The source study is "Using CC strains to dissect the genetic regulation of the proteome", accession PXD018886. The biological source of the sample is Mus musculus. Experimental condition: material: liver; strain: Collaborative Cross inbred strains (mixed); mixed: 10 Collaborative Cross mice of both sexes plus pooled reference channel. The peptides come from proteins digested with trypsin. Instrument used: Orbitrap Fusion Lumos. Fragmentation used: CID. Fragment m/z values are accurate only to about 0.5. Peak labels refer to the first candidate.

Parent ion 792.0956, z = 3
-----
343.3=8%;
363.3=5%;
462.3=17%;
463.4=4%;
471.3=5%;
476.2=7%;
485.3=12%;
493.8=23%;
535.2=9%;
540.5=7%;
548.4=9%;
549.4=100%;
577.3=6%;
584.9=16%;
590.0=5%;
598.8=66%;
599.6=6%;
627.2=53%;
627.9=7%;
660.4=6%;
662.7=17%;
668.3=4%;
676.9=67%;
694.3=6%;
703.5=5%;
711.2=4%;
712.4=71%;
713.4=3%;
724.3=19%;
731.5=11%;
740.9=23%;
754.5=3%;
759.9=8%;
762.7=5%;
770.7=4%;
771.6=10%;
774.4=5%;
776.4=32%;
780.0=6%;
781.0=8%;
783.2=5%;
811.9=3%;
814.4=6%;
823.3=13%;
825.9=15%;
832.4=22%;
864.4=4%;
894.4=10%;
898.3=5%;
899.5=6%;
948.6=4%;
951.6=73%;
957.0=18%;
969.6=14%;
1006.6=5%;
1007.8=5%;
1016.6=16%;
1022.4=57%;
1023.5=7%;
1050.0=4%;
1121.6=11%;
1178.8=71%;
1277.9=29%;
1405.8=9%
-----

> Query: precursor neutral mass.
With 1.00728 as the proton mass, (m/z − 1.00728) × 3 = 2373.265 Da.

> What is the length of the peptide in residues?
Peptide length = 21 residues.

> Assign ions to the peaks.
y3 at 363.3, y4 at 462.3, y5 at 577.3, y6 at 724.3, y7 at 823.3, y8 at 894.4, y9 at 951.6, y10 at 1022.4, y11 at 1121.6, y12 at 1178.8, y12 2+ at 590.0, y13 at 1277.9, y14 at 1405.8, y20 2+ at 1016.6, b1 at 343.3, b4 at 660.4, b5 at 731.5, b6 at 832.4, b7 at 969.6, b7 2+ at 485.3, b8 2+ at 549.4, b9 2+ at 598.8, b10 2+ at 627.2, b11 2+ at 676.9, b12 2+ at 712.4, b13 2+ at 740.9, b14 2+ at 776.4, b15 2+ at 825.9, b16 2+ at 899.5, b17 2+ at 957.0, b18 2+ at 1006.6, y4 13C at 463.4, y10 13C at 1023.5

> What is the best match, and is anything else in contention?
- [TMT6plex]-LPGYATHQVGVAGAVFDVSTR 0.99

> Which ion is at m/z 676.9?
m/z 676.9: b11 2+, the first 11 residues (LPGYATHQVGV), charge 2+.

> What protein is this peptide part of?
Nucleoside diphosphate-linked moiety X motif 6 (Nudt6, Q8CH40), residues 133 to 153.

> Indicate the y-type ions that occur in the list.
y3, y4, y5, y6, y7, y8, y9, y10, y11, y12, y13, y14 and y20.

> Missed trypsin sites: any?
None were missed.